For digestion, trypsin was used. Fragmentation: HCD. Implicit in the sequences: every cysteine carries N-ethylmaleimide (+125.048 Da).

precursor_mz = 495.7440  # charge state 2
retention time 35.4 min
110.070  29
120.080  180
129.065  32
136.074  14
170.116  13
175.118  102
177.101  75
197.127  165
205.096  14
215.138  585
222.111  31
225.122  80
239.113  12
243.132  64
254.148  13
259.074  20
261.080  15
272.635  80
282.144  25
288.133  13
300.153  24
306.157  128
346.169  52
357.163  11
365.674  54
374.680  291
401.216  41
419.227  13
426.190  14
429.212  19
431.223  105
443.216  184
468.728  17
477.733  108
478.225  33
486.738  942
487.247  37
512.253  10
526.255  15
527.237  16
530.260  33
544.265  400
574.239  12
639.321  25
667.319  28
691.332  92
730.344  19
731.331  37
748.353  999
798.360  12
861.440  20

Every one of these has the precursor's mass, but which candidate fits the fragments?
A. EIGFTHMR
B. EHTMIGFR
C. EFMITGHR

A, EIGFTHMR.

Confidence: 0.99
Peak annotations:
- y6, 748.353
- p-H2O^2, 486.738
- a2, 215.138
- y4, 544.265
- y6^2, 374.680
- y3, 443.216
- F immonium, 120.080
- y2, 306.157
- y7^2, 431.223
- y1, 175.118
- y5, 691.332
- b2-H2O, 225.122
- y4^2, 272.635
- int GF-CO, 177.101
- b2, 243.132
- y6-H2O^2, 365.674
- y5^2, 346.169
- y6-NH3, 731.331
- b5-H2O, 530.260
- H immonium, 110.070
- b6-H2O, 667.319
- b3-H2O, 282.144
- b3, 300.153
- y7, 861.440
- b4-H2O, 429.212
- y6-H2O, 730.344
- y4-NH3, 527.237
- y4-H2O, 526.255
- int GF, 205.096
- y3-NH3, 426.190
- int IGFT, 419.227
- int TH, 239.113
- b7-H2O, 798.360